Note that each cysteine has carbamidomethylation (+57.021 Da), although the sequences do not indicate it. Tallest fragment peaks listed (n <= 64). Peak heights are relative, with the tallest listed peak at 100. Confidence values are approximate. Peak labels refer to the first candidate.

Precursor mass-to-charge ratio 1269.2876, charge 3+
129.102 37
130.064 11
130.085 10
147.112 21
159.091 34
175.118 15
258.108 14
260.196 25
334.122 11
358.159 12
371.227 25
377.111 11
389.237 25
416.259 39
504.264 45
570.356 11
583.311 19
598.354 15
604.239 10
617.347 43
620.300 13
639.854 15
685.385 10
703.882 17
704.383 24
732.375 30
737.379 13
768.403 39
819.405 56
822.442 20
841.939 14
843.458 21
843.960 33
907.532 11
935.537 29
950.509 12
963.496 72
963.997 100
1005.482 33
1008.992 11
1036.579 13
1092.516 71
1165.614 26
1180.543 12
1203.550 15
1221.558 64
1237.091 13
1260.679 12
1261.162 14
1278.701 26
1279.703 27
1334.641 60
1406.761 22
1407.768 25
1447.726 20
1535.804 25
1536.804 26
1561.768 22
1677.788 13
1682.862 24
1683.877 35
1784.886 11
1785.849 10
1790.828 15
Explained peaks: y1 = 147.11, y2 = 260.20, y3 = 389.24, y4 = 504.26, y5 = 617.35, y6 = 732.38, y7 = 819.41, y8 = 1005.48, y9 = 1092.52, y10 = 1221.56, y11 = 1334.64, y12 = 1447.73, y13 = 1561.77, y15 = 1790.83, b3 = 371.23, b5 = 598.35, b6 = 685.39, b7 = 822.44, b9 = 1036.58, b10 = 1165.61, b10 2+ = 583.31, b11 = 1278.70, b11 2+ = 639.85, b12 = 1406.76, b12 2+ = 703.88, b13 = 1535.80, b13 2+ = 768.40, b14 = 1682.86, b14 2+ = 841.94, y1-H2O = 129.10, y1-NH3 = 130.09, y10-H2O = 1203.55, b11-H2O = 1260.68, a5 = 570.36, internal QE = 258.11, internal WM[Oxidation] = 334.12, internal LDE = 358.16, internal M[Oxidation]ND = 377.11, immonium W = 159.09, b12 2+ isotope = 704.38, b11 isotope = 1279.70, b12 isotope = 1407.77, b13 isotope = 1536.80, b14 isotope = 1683.88
Candidate: KIENISHLTELQEFWM[Oxidation]NDNLLESWSDLDELK [near certain, 99%]
Monoisotopic mass: 3804.8193 Da
Mass error: +5.7 ppm
Source protein: Protein phosphatase 1 regulatory subunit 7 (PPP1R7, Q15435)
Location: 288-318
Organism: Homo sapiens
Order taken from the database: K1-E3, N4-I5, L8-T9, W15-M16, N17-D18

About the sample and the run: The sample was taken from Homo sapiens. Sample conditions: clinical group: histologically normal; time: fetal; material: heart; extract: basic reversed-phase peptide fractionation; method: basic reversed-phase fractionation, LTQ Orbitrap Elite; fraction: 28. Enzyme used for proteolysis: trypsin. Tandem mass spectra were obtained by HCD.